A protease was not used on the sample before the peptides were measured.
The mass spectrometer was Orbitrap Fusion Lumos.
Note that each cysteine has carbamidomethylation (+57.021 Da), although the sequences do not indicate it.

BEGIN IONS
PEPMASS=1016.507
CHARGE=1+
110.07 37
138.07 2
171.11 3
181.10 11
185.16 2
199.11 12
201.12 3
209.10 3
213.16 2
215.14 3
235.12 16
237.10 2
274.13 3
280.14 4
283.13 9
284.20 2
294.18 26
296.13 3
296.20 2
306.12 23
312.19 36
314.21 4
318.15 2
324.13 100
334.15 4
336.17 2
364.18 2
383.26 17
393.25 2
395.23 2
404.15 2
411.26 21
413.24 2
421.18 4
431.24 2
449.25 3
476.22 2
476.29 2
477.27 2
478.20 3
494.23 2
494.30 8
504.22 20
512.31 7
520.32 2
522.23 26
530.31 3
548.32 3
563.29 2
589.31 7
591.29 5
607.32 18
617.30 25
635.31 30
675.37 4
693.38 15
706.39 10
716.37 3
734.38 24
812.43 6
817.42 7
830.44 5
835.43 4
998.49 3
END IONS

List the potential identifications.
DAHPTLVTY [0.99]

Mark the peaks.
imm. H	110.07
internal-PT-CO	171.11
internal-PT-H2O	181.10
internal-LV-CO	185.16
internal-PT	199.11
internal-VT	201.12
internal-AH	209.10
internal-LV	213.16
internal-TL	215.14
internal-HP	235.12
y2	283.13
internal-PTL-H2O	294.18
a3	296.13
internal-TLV-H2O	296.20
internal-PTL	312.19
internal-TLV	314.21
internal-HPT-H2O	318.15
b3	324.13
internal-HPT	336.17
y3-H2O	364.18
internal-PTLV	411.26
b4	421.18
internal-HPTL	449.25
y4-H2O	477.27
a5	494.23
b5-H2O	504.22
internal-PTLVT	512.31
b5	522.23
a6	607.32
b6-H2O	617.30
b6	635.31
y6-H2O	675.37
y6	693.38
a7	706.39
b7-H2O	716.37
b7	734.38
y7-H2O	812.43
b8-H2O	817.42
y7	830.44
b8	835.43
p-H2O	998.49